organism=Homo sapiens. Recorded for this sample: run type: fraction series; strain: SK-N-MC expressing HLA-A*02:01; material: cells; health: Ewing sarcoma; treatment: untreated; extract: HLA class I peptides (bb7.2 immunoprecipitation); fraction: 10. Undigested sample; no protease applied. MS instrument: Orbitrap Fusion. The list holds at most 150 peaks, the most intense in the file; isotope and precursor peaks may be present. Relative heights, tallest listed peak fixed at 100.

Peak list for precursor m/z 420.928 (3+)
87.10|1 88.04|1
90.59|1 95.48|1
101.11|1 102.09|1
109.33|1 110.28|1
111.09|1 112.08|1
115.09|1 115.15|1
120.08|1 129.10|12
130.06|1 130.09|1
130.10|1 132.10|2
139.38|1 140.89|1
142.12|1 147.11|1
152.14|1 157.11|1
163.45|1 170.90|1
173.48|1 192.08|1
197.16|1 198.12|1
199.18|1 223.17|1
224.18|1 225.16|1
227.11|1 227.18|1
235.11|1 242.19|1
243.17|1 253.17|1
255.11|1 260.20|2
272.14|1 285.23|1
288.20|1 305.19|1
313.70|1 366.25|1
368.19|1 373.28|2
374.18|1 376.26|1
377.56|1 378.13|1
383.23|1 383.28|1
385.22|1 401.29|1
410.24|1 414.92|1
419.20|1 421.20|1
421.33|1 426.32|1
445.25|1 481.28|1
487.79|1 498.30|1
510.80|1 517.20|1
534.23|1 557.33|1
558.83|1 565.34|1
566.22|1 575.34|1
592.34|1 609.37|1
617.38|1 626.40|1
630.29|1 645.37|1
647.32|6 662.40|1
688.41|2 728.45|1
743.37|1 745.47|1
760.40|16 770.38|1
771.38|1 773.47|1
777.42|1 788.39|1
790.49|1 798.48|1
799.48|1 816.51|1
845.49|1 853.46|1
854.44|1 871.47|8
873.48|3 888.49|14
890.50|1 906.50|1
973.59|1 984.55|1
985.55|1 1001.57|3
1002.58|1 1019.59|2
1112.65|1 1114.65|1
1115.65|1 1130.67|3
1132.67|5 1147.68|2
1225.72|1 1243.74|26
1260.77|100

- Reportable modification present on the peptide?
  No, none.

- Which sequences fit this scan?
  {"KLLRDFDIKL": "confident"}

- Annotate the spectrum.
  88.04 → imm. D
101.11 → a1
120.08 → imm. F
132.10 → y1
224.18 → b2-H2O
225.16 → b2-NH3
242.19 → b2
243.17 → y2-NH3
260.20 → y2
305.19 → b5-NH3^2
313.70 → b5^2
373.28 → y3
414.92 → parent-H2O^3
565.34 → b9^2
609.37 → b5-NH3
626.40 → b5
745.47 → a6
773.47 → b6
871.47 → b7-NH3
888.49 → b7
906.50 → y7
973.59 → a8
984.55 → b8-NH3
985.55 → b8-NH3 M+1
1001.57 → b8
1002.58 → b8 M+1
1019.59 → y8
1112.65 → b9-NH3
1114.65 → y9-H2O
1132.67 → y9
1260.77 → parent

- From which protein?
  Bifunctional 3'-5' exonuclease/ATP-dependent helicase WRN (WRN, Q14191), residues 146 to 155.

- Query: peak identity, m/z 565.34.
  The peak at m/z 565.34 is assigned to b9^2, which represents the first 9 residues (KLLRDFDIK), charge 2+.